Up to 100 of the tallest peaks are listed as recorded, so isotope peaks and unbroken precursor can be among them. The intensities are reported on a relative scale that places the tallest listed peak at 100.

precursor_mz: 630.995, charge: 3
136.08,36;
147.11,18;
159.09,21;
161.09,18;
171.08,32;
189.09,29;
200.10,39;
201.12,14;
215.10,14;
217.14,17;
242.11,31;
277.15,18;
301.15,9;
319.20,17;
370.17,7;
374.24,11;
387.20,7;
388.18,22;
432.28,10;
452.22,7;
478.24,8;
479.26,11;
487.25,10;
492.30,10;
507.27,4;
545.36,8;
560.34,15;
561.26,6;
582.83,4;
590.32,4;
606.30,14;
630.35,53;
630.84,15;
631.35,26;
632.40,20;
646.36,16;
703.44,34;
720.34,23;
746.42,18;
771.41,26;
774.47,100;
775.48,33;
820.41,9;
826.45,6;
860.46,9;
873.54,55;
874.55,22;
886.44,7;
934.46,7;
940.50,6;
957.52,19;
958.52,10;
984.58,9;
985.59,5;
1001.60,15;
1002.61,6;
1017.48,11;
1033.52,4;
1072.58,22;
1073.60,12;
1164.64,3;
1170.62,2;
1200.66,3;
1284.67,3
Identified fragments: 147.11 -> y1+ +K; 374.24 -> y3+ +NI; 560.34 -> y5+ +SV; 746.42 -> y6+ +W; 860.46 -> y7+ +N; 957.52 -> y8+ +P; 479.26 -> y8++; 1170.62 -> y10+ +VN; 1284.67 -> y11+ +N; 215.10 -> b2+ +VD; 820.41 -> b7+; 934.46 -> b8+ +N; 940.50 -> y8-NH3+; 301.15 -> internal SVN; 136.08 -> immonium Y; 159.09 -> immonium W; 958.52 -> y8+ M+1
Candidate peptides:
1. VDYTKNVNPNWSVNIK (99%)
Chemical formula: C85H131N23O26
Intensity explained: 20%
Bonds covered: 10 of 15
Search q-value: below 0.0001
Precursor neutral mass: 1889.963 Da
Probable second peptide in the scan: STAQVAASLLATK, 2+, precursor 630.86. Ions: 189.09 -> b2+; 319.20 -> y3+; 388.18 -> b4+; 432.28 -> y4+; 487.25 -> b5+; 545.36 -> y5+; 703.44 -> y7+; 774.47 -> y8+; 873.54 -> y9+; 1001.60 -> y10+

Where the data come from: Material from Mus musculus was analysed. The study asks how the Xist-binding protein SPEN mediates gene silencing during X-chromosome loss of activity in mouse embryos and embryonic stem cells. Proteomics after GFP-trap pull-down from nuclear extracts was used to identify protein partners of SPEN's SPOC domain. Experimental condition: material: nuclear extract; extract: GFP-trap immunoprecipitate. Protein cleavage by trypsin. Data were collected with HCD fragmentation on Q Exactive HF-X.